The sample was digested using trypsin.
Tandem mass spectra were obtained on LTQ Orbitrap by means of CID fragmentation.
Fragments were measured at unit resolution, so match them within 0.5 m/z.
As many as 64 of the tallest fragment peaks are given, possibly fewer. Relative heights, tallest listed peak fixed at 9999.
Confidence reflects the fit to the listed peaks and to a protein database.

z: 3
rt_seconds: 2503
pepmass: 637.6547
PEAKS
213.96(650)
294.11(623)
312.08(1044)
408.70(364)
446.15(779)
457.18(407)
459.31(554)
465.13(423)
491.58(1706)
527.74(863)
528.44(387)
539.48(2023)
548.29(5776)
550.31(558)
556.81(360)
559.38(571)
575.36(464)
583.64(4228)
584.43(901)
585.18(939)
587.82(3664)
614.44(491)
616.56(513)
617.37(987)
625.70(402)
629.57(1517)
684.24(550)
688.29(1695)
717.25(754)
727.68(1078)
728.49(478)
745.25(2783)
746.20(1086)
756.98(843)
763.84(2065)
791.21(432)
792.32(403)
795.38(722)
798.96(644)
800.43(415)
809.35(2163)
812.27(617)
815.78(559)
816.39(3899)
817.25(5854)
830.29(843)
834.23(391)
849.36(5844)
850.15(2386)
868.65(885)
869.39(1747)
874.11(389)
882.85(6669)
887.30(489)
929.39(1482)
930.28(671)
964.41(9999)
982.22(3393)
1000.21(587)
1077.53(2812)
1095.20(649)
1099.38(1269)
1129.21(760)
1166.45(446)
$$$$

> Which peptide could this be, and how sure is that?
NVNAGEVQGLLAQC[Carbamidomethyl]YFK
Probability correct: 0.99

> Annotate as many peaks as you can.
213.96 = b(2), 294.11 = y(2), 408.70 = y(6)++, 457.18 = y(3), 465.13 = y(7)++, 491.58 = b(10)++, 539.48 = b(11)-H2O++, 548.29 = b(11)++, 550.31 = y(9)++, 583.64 = b(12)++, 585.18 = b(6), 614.44 = y(10)++, 617.37 = y(4), 684.24 = b(7), 727.68 = b(14)++, 745.25 = y(5), 746.20 = y(5) 13C, 756.98 = y(13)++, 800.43 = b(15)-H2O++, 809.35 = b(15)++, 812.27 = b(8), 816.39 = y(6), 849.36 = y(15)++, 869.39 = b(9), 882.85 = b(16)++, 929.39 = y(7), 930.28 = y(7) 13C, 964.41 = b(10)-H2O, 982.22 = b(10), 1077.53 = b(11)-H2O, 1099.38 = y(9), 1166.45 = b(12)

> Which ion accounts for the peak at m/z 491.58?
m/z 491.58: b(10)++, the first 10 residues (NVNAGEVQGL), charge 2+.

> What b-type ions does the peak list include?
b2, b6, b7, b8, b9, b10, b11, b12, b14, b15 and b16.